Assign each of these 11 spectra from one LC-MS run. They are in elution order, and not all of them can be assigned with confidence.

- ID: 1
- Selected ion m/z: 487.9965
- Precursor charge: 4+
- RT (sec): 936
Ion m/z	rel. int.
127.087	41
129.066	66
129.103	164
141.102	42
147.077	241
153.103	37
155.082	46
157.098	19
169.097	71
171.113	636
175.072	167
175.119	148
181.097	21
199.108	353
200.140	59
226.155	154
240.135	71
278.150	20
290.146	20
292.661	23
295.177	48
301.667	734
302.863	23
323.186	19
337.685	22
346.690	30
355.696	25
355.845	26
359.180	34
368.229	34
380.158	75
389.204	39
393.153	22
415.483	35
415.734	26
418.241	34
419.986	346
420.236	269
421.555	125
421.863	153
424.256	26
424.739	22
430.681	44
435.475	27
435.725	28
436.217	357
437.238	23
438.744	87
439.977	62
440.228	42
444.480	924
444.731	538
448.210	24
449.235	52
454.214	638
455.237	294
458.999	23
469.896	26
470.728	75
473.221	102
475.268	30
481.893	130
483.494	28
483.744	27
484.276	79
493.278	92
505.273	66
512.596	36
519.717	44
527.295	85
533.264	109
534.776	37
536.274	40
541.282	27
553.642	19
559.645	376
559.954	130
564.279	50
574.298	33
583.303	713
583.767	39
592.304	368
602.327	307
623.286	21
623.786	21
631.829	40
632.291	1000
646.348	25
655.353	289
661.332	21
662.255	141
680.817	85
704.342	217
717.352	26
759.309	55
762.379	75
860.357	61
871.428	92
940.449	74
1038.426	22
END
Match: SSPAAKPGSTPS[+79.9663]RPSSAKR (weak) or SSPAAKPGST[+79.9663]PSRPSSAKR (very weak) or SSPAAKPGS[+79.9663]TPSRPSSAKR (very weak) or SSPAAKPGSTPSRPSS[+79.9663]AKR (very weak)
Positional isomers that this scan does not fully resolve.
Matched peaks (first sequence): y17(4+) 444.480; y17(4+) iso1 444.731; y17(3+) 592.304; y13-H3PO4(2+) 655.353; a2 147.077; y13(2+) 704.342; b2 175.072; y1 175.119; y16(3+) 559.954; y9(2+) 533.264; y9-H3PO4(2+) 484.276; y15(3+) 536.274; y14(3+) 512.596; precursor-H2O(4+) 483.494; precursor-NH3(4+) 483.744; y9(3+) 355.845; y13(3+) 469.896; y6(2+) 323.186

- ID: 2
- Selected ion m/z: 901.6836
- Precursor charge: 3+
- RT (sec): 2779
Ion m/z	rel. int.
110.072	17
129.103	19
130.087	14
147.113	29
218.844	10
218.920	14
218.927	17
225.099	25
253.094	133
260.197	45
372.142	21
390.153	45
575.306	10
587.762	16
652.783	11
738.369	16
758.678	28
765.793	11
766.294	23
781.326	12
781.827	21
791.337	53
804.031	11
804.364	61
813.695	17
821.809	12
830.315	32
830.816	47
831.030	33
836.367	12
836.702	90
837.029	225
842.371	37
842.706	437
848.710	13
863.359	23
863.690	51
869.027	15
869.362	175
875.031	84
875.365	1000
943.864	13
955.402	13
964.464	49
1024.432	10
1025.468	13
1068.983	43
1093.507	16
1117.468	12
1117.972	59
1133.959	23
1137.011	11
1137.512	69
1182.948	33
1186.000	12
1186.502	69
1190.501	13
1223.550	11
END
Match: DHHS[+79.9663]THYRAS[+79.9663]EEEPEYGEEIK (very weak) or DHHST[+79.9663]HYRAS[+79.9663]EEEPEYGEEIK (very weak) or DHHS[+79.9663]T[+79.9663]HYRASEEEPEYGEEIK (very weak) or DHHSTHY[+79.9663]RAS[+79.9663]EEEPEYGEEIK (very weak)
Positional isomers that this scan does not fully resolve.
Matched peaks (first sequence): b2 253.094; y8 964.464; b3 390.153; y2 260.197; y1 147.113; a2 225.099; b3-H2O 372.142; y1-H2O 129.103; immonium H 110.072; y6 738.369; y9 1093.507; precursor-H3PO4(3+) 869.027; y1-NH3 130.087; y5 575.306

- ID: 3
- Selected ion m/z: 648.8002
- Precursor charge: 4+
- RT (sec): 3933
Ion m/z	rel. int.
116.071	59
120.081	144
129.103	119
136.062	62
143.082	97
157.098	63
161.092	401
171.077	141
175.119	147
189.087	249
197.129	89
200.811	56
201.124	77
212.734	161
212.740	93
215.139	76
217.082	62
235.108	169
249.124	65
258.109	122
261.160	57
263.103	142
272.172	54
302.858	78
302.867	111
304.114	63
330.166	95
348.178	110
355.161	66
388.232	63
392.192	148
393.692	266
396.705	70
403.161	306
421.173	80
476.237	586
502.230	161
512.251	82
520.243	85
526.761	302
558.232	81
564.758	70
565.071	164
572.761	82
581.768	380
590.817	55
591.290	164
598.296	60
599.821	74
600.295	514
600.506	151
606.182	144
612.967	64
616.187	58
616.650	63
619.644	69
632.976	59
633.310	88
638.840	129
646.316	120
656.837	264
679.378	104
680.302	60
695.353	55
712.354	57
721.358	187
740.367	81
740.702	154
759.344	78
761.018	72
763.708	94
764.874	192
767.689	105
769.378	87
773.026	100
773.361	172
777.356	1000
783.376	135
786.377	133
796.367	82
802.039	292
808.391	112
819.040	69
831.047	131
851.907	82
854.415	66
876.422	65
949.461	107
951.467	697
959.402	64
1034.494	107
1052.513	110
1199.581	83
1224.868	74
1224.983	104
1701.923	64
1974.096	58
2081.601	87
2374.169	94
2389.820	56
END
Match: TSS[+79.9663]PRSPPSSSEIFTPAHEENVR (moderate) or TSSPRS[+79.9663]PPSSSEIFTPAHEENVR (very weak)
Positional isomers that this scan does not fully resolve.
Matched peaks (first sequence): y8 951.467; y8(2+) 476.237; y10(2+) 600.295; a2 161.092; y9(2+) 526.761; y21(3+) 802.039; y11(2+) 656.837; b2 189.087; y13(2+) 764.874; y12(2+) 721.358; y10-H2O(2+) 591.290; y6(2+) 392.192; y1 175.119; immonium F 120.081; b2-H2O 171.077; y6 783.376; y22(3+) 831.047; b3-H3PO4 258.109; y5 646.316; y14(2+) 808.391; y9 1052.513; b7-H3PO4(2+) 348.178; internal-SEI 330.166; y17(3+) iso1 633.310; y10 1199.581; y15(2+) 851.907; b8-H3PO4(2+) 396.705; y7 854.415; b4-H3PO4 355.161; internal-FT 249.124; b9-H2O 959.402; y3 388.232; internal-SSE 304.114; internal-SE 217.082; b6-H3PO4 598.296; y17(3+) 632.976; internal-IF 261.160; y12-H2O(2+) 712.354; b7-H3PO4 695.353

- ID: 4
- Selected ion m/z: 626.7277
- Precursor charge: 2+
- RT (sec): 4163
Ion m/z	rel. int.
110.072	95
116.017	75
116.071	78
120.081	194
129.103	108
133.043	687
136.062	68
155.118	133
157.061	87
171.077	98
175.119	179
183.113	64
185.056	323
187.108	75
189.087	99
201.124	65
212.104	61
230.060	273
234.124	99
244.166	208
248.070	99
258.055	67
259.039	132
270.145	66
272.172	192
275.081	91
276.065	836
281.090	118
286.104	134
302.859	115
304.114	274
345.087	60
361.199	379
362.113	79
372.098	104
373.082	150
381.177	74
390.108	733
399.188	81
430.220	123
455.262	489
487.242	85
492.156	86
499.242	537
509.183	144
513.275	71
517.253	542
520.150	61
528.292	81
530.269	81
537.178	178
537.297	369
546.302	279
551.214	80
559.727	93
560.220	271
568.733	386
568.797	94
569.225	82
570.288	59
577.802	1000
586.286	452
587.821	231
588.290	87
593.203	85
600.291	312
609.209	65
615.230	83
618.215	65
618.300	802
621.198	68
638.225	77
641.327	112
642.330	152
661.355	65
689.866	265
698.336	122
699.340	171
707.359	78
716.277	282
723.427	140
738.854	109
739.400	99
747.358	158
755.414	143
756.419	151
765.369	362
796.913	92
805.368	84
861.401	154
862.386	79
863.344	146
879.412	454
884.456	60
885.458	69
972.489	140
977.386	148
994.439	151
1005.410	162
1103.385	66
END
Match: C[+57.0215]DNFTSS[+79.9663]WR (strong)
Matched peaks: b2 276.065; y5-H3PO4 618.300; b3 390.108; a1 133.043; y4-H3PO4 517.253; y7-H3PO4 879.412; y2 361.199; y6-H3PO4 765.369; y5 716.277; immonium F 120.081; y1 175.119; b4 537.178; y8-H3PO4 994.439; b3-NH3 373.082; y7 977.386; y6 863.344; a4 509.183; y3-H3PO4 430.220; b3-H2O 372.098; a2 248.070; y4 615.230; a3 362.113; b5 638.225; b5-NH3 621.198; b2-H2O 258.055; precursor-NH3(2+) 618.215; b4-NH3 520.150

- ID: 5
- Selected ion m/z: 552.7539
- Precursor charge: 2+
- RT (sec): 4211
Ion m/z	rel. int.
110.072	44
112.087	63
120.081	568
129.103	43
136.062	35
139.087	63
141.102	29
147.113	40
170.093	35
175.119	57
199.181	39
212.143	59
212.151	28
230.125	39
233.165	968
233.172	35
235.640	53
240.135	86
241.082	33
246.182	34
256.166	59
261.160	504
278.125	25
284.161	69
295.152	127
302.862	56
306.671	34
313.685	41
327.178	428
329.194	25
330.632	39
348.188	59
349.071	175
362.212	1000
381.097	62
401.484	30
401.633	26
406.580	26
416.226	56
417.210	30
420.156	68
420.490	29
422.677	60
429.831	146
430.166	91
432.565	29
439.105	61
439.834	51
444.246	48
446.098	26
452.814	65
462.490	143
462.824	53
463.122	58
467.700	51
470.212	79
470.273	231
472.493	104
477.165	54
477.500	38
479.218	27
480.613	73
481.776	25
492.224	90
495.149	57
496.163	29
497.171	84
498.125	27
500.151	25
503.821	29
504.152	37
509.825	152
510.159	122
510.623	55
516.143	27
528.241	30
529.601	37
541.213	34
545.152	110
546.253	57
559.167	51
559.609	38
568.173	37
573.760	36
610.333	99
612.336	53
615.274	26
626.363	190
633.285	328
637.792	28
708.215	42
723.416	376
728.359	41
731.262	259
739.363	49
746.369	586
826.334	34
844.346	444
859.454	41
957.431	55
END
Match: FLLSES[+79.9663]GSGK (moderate) or FLLS[+79.9663]ESGSGK (very weak)
Positional isomers that this scan does not fully resolve.
Matched peaks (first sequence): a2 233.165; y8-H3PO4 746.369; immonium F 120.081; b2 261.160; y8 844.346; y7-H3PO4 633.285; y7 731.262; y5-H2O 497.171; y9-H2O(2+) 470.212; y8(2+) 422.677; y4 348.188; y6-H3PO4 546.253; y9 957.431; y1-H2O 129.103; y9-H3PO4 859.454; y1 147.113; y8-H2O 826.334; y5-H3PO4 417.210; y9(2+) 479.218

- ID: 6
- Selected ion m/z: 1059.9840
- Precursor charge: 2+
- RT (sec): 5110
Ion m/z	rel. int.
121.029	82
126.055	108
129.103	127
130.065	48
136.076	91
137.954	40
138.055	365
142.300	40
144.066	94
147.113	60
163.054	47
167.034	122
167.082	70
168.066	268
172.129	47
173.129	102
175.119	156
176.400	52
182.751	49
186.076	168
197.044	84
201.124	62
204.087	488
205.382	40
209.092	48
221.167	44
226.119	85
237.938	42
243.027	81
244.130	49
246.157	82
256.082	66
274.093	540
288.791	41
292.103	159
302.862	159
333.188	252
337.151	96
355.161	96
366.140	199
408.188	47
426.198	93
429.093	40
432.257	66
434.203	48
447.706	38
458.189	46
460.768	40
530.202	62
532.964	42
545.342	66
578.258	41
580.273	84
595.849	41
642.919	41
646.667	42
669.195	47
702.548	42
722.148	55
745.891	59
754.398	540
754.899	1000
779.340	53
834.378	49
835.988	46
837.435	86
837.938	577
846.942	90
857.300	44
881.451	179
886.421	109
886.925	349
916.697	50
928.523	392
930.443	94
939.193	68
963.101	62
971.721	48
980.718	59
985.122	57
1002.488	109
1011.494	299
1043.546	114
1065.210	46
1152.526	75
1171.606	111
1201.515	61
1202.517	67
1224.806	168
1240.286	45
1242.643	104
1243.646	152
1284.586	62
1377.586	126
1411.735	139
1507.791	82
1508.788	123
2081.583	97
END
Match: EMSPS[+79.9663]PPAAQDPGGTALVSAR (strong)
Matched peaks: y16(2+) 754.398; y10 928.523; y3 333.188; y1 175.119; y13 iso1 1243.646; y16 iso1 1508.788; y11 1043.546; y12 1171.606; y18(2+) 886.421; y13 1242.643; y18-H3PO4(2+) 837.435; y2 246.157; y16 1507.791; y4 432.257; y5 545.342; y16-NH3(2+) 745.891; b8-H3PO4 779.340

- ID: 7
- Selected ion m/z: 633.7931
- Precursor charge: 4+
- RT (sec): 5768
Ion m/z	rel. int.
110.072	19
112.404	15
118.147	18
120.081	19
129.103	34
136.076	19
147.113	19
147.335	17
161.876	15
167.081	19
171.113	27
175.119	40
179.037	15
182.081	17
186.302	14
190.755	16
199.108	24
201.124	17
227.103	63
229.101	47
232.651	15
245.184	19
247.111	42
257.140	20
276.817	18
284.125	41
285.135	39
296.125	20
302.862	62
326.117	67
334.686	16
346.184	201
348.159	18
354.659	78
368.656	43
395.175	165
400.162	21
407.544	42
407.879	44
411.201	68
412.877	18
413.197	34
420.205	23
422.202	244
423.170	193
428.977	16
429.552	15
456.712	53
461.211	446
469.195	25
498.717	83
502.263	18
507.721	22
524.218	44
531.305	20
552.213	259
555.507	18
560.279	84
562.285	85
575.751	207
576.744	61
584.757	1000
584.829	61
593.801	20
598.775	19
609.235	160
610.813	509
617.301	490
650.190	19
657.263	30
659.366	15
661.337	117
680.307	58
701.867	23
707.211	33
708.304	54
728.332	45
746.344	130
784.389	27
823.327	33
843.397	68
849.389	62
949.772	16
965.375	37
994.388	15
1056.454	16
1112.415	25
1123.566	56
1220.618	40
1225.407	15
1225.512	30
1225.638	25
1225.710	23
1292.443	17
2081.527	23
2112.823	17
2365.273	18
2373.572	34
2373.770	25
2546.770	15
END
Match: FHDTSS[+79.9663]PLM[+15.9949]VTPPSAEAHWAVR (weak) or FHDTS[+79.9663]SPLM[+15.9949]VTPPSAEAHWAVR (very weak) or FHDT[+79.9663]SSPLM[+15.9949]VTPPSAEAHWAVR (very weak)
Positional isomers that this scan does not fully resolve.
Matched peaks (first sequence): y11(2+) 610.813; y12(2+) 661.337; y10(2+) 562.285; y10 1123.566; y11(3+) iso1 407.879; y11(3+) 407.544; y1 175.119; y11 1220.618; b2 285.135; b8 965.375; b6-H3PO4 657.263; y14(2+) 784.389; b9 1112.415; y13-H2O(2+) 701.867; b9-H3PO4(2+) 507.721; b3 400.162; y4 531.305; a2 257.140; immonium F 120.081; immonium H 110.072; y5(2+) 334.686

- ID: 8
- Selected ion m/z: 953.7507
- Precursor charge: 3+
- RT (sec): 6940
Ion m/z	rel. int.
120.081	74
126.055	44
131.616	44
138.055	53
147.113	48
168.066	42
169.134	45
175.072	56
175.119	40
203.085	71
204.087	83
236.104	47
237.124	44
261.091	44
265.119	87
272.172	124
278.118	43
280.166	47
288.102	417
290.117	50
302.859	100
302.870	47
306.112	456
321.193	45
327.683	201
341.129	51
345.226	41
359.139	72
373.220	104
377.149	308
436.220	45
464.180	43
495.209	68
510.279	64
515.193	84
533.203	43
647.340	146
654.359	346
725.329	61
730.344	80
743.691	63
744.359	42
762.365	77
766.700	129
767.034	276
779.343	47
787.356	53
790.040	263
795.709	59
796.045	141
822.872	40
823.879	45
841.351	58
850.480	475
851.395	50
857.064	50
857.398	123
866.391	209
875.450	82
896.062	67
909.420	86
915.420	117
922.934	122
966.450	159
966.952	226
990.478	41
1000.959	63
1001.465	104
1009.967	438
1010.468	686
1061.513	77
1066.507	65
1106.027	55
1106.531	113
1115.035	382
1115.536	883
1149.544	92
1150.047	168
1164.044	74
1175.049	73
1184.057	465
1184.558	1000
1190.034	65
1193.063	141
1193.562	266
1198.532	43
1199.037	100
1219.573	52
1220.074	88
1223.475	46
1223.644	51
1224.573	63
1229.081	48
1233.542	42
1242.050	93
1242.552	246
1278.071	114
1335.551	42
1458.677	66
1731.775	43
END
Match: SSMASS[+79.9663]PISSISADSFYADIDHHTPR (very strong)
Matched peaks: y20(2+) iso1 1115.536; y18(2+) iso1 1010.468; b3 306.112; y18(2+) 1009.967; b3-H2O 288.102; y20(2+) 1115.035; b4 377.149; y22-H3PO4(2+) iso1 1193.562; y22(2+) iso1 1242.552; y17(2+) iso1 966.952; y15(2+) 866.391; y21-H3PO4(2+) iso1 1150.047; y17(2+) 966.450; y5 647.340; y22-H3PO4(2+) 1193.063; y2 272.172; y16(2+) 922.934; y20-NH3(2+) 1106.531; y3 373.220; y18-H2O(2+) iso1 1001.465; y21(2+) iso1 1199.037; y22(2+) 1242.050; y21-H3PO4(2+) 1149.544; y7 875.450; y9 1061.513; y6 762.365; immonium F 120.081; b4-H2O 359.139; y12 1458.677; y19(2+) 1066.507; y4 510.279; y10 1224.573; y18-H2O(2+) 1000.959; b2 175.072; y20-H2O(2+) 1106.027; y13(2+) 787.356; internal-SMA 290.117; b5 464.180; b6-H3PO4 533.203; y21(2+) 1198.532; y15 1731.775; a3 278.118; y22-NH3(2+) 1233.542; y6-H2O 744.359; y8 990.478; y1 175.119; y14(2+) 822.872

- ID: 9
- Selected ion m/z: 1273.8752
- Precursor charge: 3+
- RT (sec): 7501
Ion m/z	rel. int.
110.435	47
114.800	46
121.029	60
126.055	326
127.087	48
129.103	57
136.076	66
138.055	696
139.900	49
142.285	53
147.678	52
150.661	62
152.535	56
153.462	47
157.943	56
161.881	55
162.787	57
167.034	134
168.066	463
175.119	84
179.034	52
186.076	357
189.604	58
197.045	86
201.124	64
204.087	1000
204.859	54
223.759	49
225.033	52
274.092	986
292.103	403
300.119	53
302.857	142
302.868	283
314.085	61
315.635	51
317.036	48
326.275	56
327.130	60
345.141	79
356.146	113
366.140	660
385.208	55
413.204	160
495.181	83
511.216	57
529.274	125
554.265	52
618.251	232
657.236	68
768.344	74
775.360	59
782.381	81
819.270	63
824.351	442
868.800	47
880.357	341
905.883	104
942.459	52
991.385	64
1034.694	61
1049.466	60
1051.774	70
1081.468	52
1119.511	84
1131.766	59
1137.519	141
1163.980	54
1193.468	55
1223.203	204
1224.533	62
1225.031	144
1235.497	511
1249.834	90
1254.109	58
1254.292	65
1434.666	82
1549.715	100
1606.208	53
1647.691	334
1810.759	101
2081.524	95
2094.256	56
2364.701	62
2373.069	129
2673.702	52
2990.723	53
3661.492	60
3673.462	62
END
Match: ESQPS[+79.9663]PPAQEAGYSTLAQSYPSDLPEEPSS[+79.9663]PQER (weak) or ESQPS[+79.9663]PPAQEAGYSTLAQSYPSDLPEEPS[+79.9663]SPQER (very weak)
Positional isomers that this scan does not fully resolve.
Matched peaks (first sequence): y10 1235.497; y14(2+) 824.351; y7 880.357; y14 1647.691; y10(2+) 618.251; internal-PSDL 413.204; y10-H3PO4 1137.519; y4 529.274; internal-PEE 356.146; y15(2+) 905.883; y15 1810.759; y14-H3PO4 1549.715; y1 175.119; y7-H3PO4 782.381; b3 345.141; immonium Y 136.076; y8-H2O 991.385; b3-H2O 327.130; y14-H3PO4(2+) 775.360; b5-H3PO4 511.216; y29(2+) 1606.208; internal-PSD 300.119

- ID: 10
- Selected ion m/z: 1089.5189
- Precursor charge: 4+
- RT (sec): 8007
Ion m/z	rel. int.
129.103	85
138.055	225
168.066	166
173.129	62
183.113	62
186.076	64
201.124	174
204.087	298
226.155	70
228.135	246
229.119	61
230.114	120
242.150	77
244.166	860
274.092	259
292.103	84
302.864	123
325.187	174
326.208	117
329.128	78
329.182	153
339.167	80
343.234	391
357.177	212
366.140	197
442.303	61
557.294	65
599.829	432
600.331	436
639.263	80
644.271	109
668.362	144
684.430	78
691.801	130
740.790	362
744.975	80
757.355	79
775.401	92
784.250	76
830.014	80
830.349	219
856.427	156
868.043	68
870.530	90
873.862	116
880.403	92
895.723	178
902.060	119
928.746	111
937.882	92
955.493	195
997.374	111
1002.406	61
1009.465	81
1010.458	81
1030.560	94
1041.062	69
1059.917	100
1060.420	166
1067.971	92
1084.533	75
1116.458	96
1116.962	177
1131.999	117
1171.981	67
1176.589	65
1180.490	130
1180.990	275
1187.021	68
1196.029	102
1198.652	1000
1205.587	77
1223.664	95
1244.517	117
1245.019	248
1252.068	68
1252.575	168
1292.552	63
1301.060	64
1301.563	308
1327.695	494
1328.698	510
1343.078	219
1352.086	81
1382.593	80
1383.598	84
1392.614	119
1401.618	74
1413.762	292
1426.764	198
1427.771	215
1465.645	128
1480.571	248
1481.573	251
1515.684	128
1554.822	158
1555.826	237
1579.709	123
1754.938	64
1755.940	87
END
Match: TQS[+79.9663]SGQDGRPQEEPPAEEDLQQITVQVEPAC[+57.0215]SVEIVVPK (weak) or TQSS[+79.9663]GQDGRPQEEPPAEEDLQQITVQVEPAC[+57.0215]SVEIVVPK (weak)
Positional isomers that this scan does not fully resolve.
Matched peaks (first sequence): y11 1198.652; y2 244.166; y12 iso1 1328.698; y12 1327.695; y11(2+) iso1 600.331; y11(2+) 599.829; y3 343.234; b13(2+) 740.790; b21(2+) iso1 1180.990; b13 iso1 1481.573; b22(2+) iso1 1245.019; b13 1480.571; y14 iso1 1555.826; b24-NH3(2+) 1343.078; y13 iso1 1427.771; internal-DLQ 357.177; y13 1426.764; b20(2+) iso1 1116.962; b23-H3PO4(2+) iso1 1252.575; b19(2+) iso1 1060.420; y14 1554.822; internal-TVQ 329.182; b13-H3PO4(2+) 691.801; b21(2+) 1180.490; b2 230.114; b25-NH3(2+) 1392.614; y3-NH3 326.208; b22(2+) 1244.517; b9 997.374; internal-PAC[+57.0215]SVE 644.271; b19(2+) 1059.917; b20(2+) 1116.458; y9 1030.560; b17(2+) 937.882; y8 870.530; y16 iso1 1755.940; y1-H2O 129.103; b13-H3PO4 iso1 1383.598; b13-H3PO4 1382.593; internal-PPAEED 639.263; internal-PAC[+57.0215] 329.128; y6 684.430; b7 784.250; y2-H2O 226.155; b23-H3PO4(2+) 1252.068; b21-NH3(2+) 1171.981; b23(2+) 1301.060; y16 1754.938; b23-NH3(2+) 1292.552; y4 442.303; b18(2+) 1002.406

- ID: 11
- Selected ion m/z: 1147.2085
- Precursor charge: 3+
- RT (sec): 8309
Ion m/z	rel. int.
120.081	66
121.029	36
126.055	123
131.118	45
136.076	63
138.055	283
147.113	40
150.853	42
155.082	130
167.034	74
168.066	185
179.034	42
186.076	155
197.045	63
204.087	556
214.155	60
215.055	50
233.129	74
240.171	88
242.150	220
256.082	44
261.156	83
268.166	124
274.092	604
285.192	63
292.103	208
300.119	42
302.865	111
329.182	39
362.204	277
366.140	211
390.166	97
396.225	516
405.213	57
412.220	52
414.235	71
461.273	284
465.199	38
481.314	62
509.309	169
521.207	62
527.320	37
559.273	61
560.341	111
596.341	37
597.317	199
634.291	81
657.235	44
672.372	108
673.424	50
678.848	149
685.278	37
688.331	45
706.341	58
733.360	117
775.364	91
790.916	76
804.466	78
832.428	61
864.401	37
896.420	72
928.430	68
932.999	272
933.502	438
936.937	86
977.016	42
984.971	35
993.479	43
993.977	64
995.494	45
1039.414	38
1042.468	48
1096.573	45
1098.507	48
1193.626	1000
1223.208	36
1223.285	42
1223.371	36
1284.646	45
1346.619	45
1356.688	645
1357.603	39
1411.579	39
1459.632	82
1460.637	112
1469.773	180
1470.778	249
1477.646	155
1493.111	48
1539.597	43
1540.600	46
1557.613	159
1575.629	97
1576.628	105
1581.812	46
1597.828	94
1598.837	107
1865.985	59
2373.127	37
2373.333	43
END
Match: LQSTEFS[+79.9663]PSGSETGSPGLQIYPYEMLVVTNK (moderate) or LQSTEFSPS[+79.9663]GSETGSPGLQIYPYEMLVVTNK (very weak)
Positional isomers that this scan does not fully resolve.
Matched peaks (first sequence): y10 1193.626; y11 1356.688; internal-PGLQ 396.225; y8 933.502; y4 461.273; y3 362.204; y16(2+) 932.999; y12 iso1 1470.778; b2 242.150; y10(2+) 597.317; y12 1469.773; internal-PGLQI 509.309; b15-H2O 1557.613; b15-H3PO4 1477.646; y11(2+) 678.848; internal-PG 155.082; internal-PGL 268.166; internal-PYEMLV 733.360; y5 560.341; internal-PGLQIY 672.372; y13 iso1 1598.837; b15 iso1 1576.628; internal-PYE 390.166; b15 1575.629; y13 1597.828; b7-H3PO4 775.364; y2 261.156; internal-PYEML 634.291; y7 804.466; internal-VVTN 414.235; immonium F 120.081; immonium Y 136.076; internal-PYEM 521.207; b5 559.273; a2 214.155; b6 706.341; internal-QIY 405.213; b4-H2O 412.220; y6 673.424; y9 1096.573; b6-H2O 688.331; y1 147.113; b3 329.182; b9-H2O 1039.414; internal-STEF 465.199

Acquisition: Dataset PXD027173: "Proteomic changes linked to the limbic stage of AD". Source species: Homo sapiens. The sample: material: brain tissue, entorhinal cortex; clinical group: Alzheimer's disease (Braak stage III-IV); extract: Fe(III)-IMAC phosphopeptide enrichment. Digestion: trypsin. Mass spectrometer: Q Exactive HF. Fragmentation method: HCD.